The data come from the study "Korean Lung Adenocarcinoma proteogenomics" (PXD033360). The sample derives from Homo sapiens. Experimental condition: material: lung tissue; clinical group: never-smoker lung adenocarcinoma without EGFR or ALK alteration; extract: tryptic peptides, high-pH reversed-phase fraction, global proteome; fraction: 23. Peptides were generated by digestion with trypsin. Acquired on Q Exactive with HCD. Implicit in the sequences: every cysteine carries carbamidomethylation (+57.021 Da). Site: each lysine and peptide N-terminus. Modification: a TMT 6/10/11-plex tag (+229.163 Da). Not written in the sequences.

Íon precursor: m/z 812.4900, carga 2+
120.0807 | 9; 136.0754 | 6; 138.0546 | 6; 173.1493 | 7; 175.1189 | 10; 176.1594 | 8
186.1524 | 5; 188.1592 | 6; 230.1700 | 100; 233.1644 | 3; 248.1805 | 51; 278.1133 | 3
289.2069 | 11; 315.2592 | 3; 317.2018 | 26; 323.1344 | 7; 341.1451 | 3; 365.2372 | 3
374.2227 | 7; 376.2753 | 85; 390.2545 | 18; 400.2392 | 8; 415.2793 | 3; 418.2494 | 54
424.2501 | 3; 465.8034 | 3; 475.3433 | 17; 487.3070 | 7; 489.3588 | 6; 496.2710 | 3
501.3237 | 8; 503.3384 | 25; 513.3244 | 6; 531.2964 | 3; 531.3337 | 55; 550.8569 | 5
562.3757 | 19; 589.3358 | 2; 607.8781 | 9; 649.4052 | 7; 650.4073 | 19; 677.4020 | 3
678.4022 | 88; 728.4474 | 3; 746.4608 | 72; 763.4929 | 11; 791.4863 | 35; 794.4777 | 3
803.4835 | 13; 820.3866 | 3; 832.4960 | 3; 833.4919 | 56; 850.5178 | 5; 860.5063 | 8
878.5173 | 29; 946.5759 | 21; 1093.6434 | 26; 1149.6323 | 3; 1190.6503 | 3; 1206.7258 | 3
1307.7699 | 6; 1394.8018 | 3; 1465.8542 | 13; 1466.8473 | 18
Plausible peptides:
  STIFISPSSVK | high
Elemental formula: C69[13C]8H128N14[15N]2O21
Mass error: +0.3 ppm
Intensity explained: 79%
Backbone bonds with an ion: 10 of 10
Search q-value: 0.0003
From protein: Protein ITPRID2 (ITPRID2, P28290)
Observed mass: 1622.965 Da
Identified fragments: imm(F) (120.08) | cleaved tag (230.17) | a1 (289.21) | b1 (317.20) | y1 (376.28) | a2 (390.25) | b2-H2O (400.24) | b2 (418.25) | y2 (475.34) | a3 (503.34) | b3-H2O (513.32) | b3 (531.33) | y3 (562.38) | y4 (649.41) | a4 (650.41) | b4 (678.40) | y5-H2O (728.45) | y5 (746.46) | a5 (763.49) | b5 (791.49) | precursor-H2O²⁺ (803.48) | y6 (833.49) | a6 (850.52) | b6-H2O (860.51) | b6 (878.52) | y7 (946.58) | y8 (1093.64) | b9 (1149.63) | y9 (1206.73) | y10 (1307.77)